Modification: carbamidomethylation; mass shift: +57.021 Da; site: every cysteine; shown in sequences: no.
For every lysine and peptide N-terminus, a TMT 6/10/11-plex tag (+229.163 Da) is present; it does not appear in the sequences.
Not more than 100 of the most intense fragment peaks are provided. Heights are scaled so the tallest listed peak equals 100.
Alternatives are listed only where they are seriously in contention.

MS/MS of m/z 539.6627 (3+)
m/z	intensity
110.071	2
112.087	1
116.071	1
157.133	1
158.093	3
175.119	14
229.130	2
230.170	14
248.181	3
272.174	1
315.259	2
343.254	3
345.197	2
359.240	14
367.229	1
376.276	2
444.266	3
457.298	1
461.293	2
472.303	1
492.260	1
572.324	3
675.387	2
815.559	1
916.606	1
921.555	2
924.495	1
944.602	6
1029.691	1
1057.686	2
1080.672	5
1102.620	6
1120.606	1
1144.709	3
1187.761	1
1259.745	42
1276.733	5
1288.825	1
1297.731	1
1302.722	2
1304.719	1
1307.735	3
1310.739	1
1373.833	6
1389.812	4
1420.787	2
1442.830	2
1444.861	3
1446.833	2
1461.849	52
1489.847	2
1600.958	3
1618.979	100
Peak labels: imm(R-NH3) at 112.09; y1-NH3 at 158.09; y1 at 175.12; y2-NH3 at 229.13; whole tag at 230.17; a1 at 315.26; b1 at 343.25; y3 at 359.24; b2 at 457.30; b4 2+ at 472.30
Shortlist:
* INKELSDLAR (confidence 0.90)
Modified residues: only the fixed ones
Elemental formula: C65[13C]8H127N17[15N]2O21
Error: -0.0 ppm
Explained intensity: 16%
Backbone bonds with an ion: 5 of 9
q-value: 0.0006
Neutral mass: 1615.966 Da

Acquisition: Source organism: Homo sapiens. Conditions of this sample: material: esophageal biopsy; multiplexed: Barrett's esophagus, paired adjacent normal and non-Barrett's control biopsies. Digest: trypsin. MS used: Q Exactive HF-X. Multiply charged fragments may be listed at their singly charged m/z, since the data were charge-deconvoluted.